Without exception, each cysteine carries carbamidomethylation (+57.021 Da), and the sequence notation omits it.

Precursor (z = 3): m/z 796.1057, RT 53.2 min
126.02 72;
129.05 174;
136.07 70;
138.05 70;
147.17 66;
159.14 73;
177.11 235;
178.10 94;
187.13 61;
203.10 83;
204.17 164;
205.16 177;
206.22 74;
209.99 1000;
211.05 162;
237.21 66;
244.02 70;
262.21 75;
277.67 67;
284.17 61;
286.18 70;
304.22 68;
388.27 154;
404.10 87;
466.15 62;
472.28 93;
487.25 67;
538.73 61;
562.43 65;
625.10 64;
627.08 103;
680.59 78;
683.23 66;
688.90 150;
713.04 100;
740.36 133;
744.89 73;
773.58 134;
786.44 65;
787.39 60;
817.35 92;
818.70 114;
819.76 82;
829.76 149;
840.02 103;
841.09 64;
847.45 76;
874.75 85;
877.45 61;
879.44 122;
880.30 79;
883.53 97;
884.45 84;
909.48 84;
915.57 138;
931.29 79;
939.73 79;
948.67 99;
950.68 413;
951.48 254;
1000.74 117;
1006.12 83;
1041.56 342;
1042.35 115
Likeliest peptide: YSHVAAVLGGSVLLVAGGYSGRPR
ID confidence: highly likely
Calculated monoisotopic mass: 2385.2917 Da | Bond coverage: 6 of 23 | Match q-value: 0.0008
Assigned peaks: {"950.68": "y20++", "388.27": "b3", "773.58": "y16++", "879.44": "y18++", "713.04": "y22+++", "744.89": "y15++", "487.25": "b4", "562.43": "b12-H2O++"}

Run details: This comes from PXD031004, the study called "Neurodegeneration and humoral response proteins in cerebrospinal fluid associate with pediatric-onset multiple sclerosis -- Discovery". Origin (species): Homo sapiens. Sample details: material: cerebrospinal fluid; time: first demyelinating attack. Digestion protease: trypsin. Instrument = Orbitrap Fusion. Fragment tolerance: 0.5 m/z.